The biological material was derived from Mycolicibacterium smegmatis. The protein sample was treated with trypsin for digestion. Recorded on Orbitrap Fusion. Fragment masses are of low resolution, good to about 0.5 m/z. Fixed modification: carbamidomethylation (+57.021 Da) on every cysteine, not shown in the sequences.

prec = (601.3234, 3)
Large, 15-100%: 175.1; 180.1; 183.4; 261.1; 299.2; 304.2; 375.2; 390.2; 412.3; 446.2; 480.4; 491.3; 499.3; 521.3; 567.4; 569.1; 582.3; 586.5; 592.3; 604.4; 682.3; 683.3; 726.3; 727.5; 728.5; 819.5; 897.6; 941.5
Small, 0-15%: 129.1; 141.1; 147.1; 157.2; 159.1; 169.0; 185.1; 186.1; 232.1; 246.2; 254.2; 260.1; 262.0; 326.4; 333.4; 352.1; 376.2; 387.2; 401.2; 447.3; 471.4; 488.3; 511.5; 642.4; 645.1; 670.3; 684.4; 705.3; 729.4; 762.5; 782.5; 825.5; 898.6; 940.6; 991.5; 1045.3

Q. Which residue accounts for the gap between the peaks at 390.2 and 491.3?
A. Gap: 101.1 | Match: threonine (T) | Residue mass: 101.0

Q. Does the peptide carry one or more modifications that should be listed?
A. Nope.

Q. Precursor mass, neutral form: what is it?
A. Evaluating 3 × (m/z − 1.00728) gives 1800.948 Da.

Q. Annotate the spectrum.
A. y1+ = 175.1, y2+ = 232.1, y4+ = 390.2, y5+ = 491.3, y5++ = 246.2, y6+ = 604.4, y7+ = 705.3, y8+ = 762.5, y9+ = 819.5, y13++ = 567.4, b3+ = 352.1, b4+ = 499.3, b8+ = 825.5

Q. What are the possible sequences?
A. ITHFVAGVGTGGTITGTGR (99%)

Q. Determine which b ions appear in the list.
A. b3, b4 and b8.

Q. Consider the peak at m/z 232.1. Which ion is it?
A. m/z 232.1, ion y2+, the last 2 residues (GR), charge 1+.